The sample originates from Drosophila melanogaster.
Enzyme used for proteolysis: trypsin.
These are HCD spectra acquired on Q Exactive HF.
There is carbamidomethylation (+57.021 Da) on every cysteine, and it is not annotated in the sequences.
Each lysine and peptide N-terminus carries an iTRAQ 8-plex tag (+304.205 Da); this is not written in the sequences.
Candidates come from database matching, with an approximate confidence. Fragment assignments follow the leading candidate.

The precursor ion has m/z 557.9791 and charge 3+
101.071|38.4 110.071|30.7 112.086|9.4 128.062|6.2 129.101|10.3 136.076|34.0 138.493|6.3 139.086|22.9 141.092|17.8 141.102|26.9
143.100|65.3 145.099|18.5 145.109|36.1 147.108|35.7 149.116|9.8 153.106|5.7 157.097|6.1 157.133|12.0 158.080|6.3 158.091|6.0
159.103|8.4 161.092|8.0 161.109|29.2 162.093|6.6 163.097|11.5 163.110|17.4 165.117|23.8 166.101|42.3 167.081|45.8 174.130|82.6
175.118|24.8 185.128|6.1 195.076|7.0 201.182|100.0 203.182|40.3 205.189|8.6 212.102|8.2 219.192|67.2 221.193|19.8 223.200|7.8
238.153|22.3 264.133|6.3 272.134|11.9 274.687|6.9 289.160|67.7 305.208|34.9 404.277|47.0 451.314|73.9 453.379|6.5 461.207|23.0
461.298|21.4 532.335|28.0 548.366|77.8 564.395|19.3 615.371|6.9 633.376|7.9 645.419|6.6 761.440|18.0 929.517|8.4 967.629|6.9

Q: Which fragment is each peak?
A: 548.366 y2 | 451.314 y1 | 404.277 b1 | 101.071 Q immonium | 305.208 cleaved tag | 532.335 b2 | 761.440 b4 | 633.376 b3 | 274.687 y2(2+) | 615.371 b3-H2O | 645.419 y3

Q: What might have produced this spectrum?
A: VQTQVS[Phospho]PPK
Reliability: firm

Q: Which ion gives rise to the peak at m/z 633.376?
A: m/z 633.376, ion b3, the first 3 residues (VQT), charge 1+.

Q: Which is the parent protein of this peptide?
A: RNA polymerase II-associated protein 3 (spag, Q86PC1), residues 369 to 377.

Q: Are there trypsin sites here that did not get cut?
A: Zero.